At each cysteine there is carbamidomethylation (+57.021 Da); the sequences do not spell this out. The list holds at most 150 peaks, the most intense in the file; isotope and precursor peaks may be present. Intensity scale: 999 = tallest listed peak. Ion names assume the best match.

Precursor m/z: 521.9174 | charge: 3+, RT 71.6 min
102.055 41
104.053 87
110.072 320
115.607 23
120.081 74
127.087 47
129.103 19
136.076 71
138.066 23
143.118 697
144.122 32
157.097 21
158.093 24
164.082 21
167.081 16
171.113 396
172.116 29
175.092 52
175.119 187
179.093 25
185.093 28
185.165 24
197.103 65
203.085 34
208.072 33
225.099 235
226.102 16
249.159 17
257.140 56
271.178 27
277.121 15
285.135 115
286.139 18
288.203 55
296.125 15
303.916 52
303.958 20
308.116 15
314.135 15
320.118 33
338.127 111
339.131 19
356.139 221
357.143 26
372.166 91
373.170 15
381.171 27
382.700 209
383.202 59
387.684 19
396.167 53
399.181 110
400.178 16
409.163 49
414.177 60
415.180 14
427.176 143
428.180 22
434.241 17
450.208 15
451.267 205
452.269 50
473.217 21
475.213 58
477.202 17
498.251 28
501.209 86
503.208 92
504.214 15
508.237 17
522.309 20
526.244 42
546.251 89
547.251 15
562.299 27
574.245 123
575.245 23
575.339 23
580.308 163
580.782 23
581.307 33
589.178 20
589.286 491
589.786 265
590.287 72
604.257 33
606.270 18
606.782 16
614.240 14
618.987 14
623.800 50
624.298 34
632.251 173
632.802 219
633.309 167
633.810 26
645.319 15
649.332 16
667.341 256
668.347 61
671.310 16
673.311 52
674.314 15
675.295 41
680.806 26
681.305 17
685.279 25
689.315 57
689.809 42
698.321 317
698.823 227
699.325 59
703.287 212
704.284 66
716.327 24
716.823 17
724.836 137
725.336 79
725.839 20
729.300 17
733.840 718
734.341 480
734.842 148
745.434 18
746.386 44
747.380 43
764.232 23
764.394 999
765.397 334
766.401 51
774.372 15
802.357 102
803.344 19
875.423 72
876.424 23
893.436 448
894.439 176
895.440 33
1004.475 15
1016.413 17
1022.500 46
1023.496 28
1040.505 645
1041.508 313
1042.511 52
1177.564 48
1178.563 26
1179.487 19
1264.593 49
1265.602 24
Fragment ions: 764.394: y_6, 143.118: a_2, 1040.505: y_8, 589.286: y_9(2+), 893.436: y_7, 171.113: b_2, 765.397: y_6 isotope, 110.072: imm H, 1041.508: y_8 isotope, 589.786: y_9(2+) isotope, 667.341: y_5, 382.700: y_6(2+), 451.267: y_3, 175.119: y_1, 894.439: y_7 isotope, 580.308: y_4, 285.135: HF internal, 104.053: imm M, 120.081: imm F, 875.423: y_7-H2O, 590.287: y_9(2+) 2nd isotope, 136.076: imm Y, 668.347: y_5 isotope, 414.177: HFE internal, 383.202: y_6(2+) isotope, 257.140: HF-CO internal, 288.203: y_2, 396.167: HFE-H2O internal, 1042.511: y_8 2nd isotope, 766.401: y_6 2nd isotope, 452.269: y_3 isotope, 623.800: y_10(2+), 1177.564: y_9, 1022.500: y_8-H2O, 746.386: y_6-H2O, 102.055: imm E, 624.298: y_10(2+) isotope, 895.440: y_7 2nd isotope, 581.307: y_4 isotope, 144.122: a_2 isotope, 172.116: b_2 isotope, 185.093: PS internal, 1023.496: y_8-H2O isotope, 562.299: y_4-H2O, 271.178: y_2-NH3, 1178.563: y_9 isotope, 158.093: y_1-NH3, 876.424: y_7-H2O isotope, 157.097: PS-CO internal, 286.139: HF internal isotope, 477.202: PSEY internal, 434.241: y_3-NH3, 649.332: y_5-H2O, 167.081: PS-H2O internal, 296.125: EPS-H2O internal, 277.121: FE internal, 314.135: EPS internal, 415.180: HFE internal isotope
Assignment: VAM[Oxidation]S[Dehydrated]HFEPSEYIR
How sure: 0.90
Modified residues: oxidation on M3 and dehydration on S4
Monoisotopic mass: 1562.7188 Da
Share of listed intensity explained: 56%
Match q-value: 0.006
From protein: Aconitate hydratase, mitochondrial (Aco2, Q99KI0)
Protein positions: 32-44
Organism: Mus musculus
Observed mass: 1562.730 Da
Stretches of unproven order: V1-A2

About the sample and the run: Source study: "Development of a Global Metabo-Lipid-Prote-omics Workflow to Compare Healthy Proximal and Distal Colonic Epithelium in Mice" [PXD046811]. The sample under study is from Mus musculus. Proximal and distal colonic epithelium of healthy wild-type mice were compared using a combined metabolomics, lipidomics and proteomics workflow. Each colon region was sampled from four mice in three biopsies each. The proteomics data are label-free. Sample details: genotype: wild type; health: healthy. Enzymatic digestion was performed using trypsin. Instrument: Q Exactive HF-X; fragmentation: HCD.